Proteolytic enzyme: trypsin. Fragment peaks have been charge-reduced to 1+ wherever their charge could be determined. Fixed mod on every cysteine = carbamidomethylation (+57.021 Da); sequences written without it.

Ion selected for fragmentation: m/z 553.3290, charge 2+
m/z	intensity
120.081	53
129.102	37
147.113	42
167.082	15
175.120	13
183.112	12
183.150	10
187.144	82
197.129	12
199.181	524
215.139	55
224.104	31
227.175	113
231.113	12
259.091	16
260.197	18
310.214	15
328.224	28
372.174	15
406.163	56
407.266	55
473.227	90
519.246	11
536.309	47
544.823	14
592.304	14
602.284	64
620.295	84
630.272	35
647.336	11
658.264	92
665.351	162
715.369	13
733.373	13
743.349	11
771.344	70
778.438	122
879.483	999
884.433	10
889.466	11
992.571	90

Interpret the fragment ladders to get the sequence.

Given a precursor m/z of 553.3290 and a charge of 2+, the neutral mass equals 1104.643 Da.

For the y series, read from the C-terminus and start from water plus a proton (19.018):
y1 147.113: +128.095 = K
y2 260.197: +113.084 = L/I
y3 407.266: +147.069 = F
y4 536.309: +129.043 = E
y5 665.351: +129.042 = E
y6 778.438: +113.087 = L/I
y7 879.483: +101.045 = T
y8 992.571: +113.088 = L/I
Delta mass, final y ion to intact peptide (MH+): 113.08 = L/I

For the b series, read from the N-terminus and start from a proton (1.007):
b2 227.175: +226.168 = a gap consistent with L/I + L/I
b3 328.224: +101.049 = T

The peptide comes out as LITIEEFIK, calculated mass 1104.643 Da. Telling L from I takes more than these masses.

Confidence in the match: near certain
Interpreted peaks: 147.11: y(1), 260.20: y(2), 407.27: y(3), 536.31: y(4), 665.35: y(5), 778.44: y(6), 879.48: y(7), 992.57: y(8), 227.18: b(2), 328.22: b(3), 129.10: y(1)-H2O, 647.34: y(5)-H2O, 310.21: b(3)-H2O, 199.18: a(2), 187.14: internal IT-CO, 197.13: internal IT-H2O, 215.14: internal IT, 259.09: internal EE, 372.17: internal IEE, 406.16: internal EEF, 473.23: internal TIEE, 519.25: internal IEEF, 120.08: imm(F)